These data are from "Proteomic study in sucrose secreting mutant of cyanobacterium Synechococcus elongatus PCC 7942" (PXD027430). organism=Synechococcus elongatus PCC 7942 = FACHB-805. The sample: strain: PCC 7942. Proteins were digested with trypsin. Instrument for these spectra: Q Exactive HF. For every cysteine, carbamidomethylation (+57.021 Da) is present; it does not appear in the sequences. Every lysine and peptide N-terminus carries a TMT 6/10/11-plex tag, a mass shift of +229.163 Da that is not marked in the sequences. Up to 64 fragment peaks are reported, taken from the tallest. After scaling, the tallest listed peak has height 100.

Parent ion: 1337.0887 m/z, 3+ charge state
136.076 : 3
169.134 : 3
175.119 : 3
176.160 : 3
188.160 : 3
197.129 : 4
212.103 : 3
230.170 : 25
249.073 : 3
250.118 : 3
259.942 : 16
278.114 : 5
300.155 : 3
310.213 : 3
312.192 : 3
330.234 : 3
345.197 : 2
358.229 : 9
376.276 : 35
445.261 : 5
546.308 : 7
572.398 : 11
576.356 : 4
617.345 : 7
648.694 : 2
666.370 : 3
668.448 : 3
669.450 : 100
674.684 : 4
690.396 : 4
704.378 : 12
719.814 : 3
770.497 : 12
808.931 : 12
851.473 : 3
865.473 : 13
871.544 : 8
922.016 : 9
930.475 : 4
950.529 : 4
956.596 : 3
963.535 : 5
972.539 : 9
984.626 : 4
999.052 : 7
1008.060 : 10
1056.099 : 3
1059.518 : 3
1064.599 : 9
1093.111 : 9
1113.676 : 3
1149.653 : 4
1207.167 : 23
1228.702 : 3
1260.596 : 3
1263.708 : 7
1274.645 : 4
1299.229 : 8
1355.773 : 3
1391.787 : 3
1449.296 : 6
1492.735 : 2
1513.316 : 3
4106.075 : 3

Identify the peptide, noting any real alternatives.
QSTASPEEAEKLLTALGLDLALADELTTPPVK (99%)

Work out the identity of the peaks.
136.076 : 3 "none"
169.134 : 3 "internal-PV-CO"
175.119 : 3 "none"
176.160 : 3 "none"
188.160 : 3 "none"
197.129 : 4 "internal-PV"
212.103 : 3 "none"
230.170 : 25 "intact tag"
249.073 : 3 "none"
250.118 : 3 "none"
259.942 : 16 "none"
278.114 : 5 "none"
300.155 : 3 "internal-DLA"
310.213 : 3 "none"
312.192 : 3 "none"
330.234 : 3 "a1"
345.197 : 2 "none"
358.229 : 9 "b1"
376.276 : 35 "y1"
445.261 : 5 "b2"
546.308 : 7 "b3"
572.398 : 11 "y3"
576.356 : 4 "none"
617.345 : 7 "b4"
648.694 : 2 "none"
666.370 : 3 "none"
668.448 : 3 "none"
669.450 : 100 "y4"
674.684 : 4 "none"
690.396 : 4 "none"
704.378 : 12 "b5"
719.814 : 3 "none"
770.497 : 12 "y5"
808.931 : 12 "b11++"
851.473 : 3 "none"
865.473 : 13 "b12++"
871.544 : 8 "y6"
922.016 : 9 "b13++"
930.475 : 4 "b7"
950.529 : 4 "none"
956.596 : 3 "none"
963.535 : 5 "b14-H2O++"
972.539 : 9 "b14++"
984.626 : 4 "y7"
999.052 : 7 "b15-H2O++"
1008.060 : 10 "b15++"
1056.099 : 3 "none"
1059.518 : 3 "b8"
1064.599 : 9 "b16++"
1093.111 : 9 "b17++"
1113.676 : 3 "y8"
1149.653 : 4 "b18++"
1207.167 : 23 "b19++"
1228.702 : 3 "y9"
1260.596 : 3 "none"
1263.708 : 7 "b20++"
1274.645 : 4 "none"
1299.229 : 8 "b21++"
1355.773 : 3 "b22++"
1391.787 : 3 "none"
1449.296 : 6 "none"
1492.735 : 2 "none"
1513.316 : 3 "b25++"
4106.075 : 3 "none"

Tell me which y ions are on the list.
y1, y3, y4, y5, y6, y7, y8 and y9.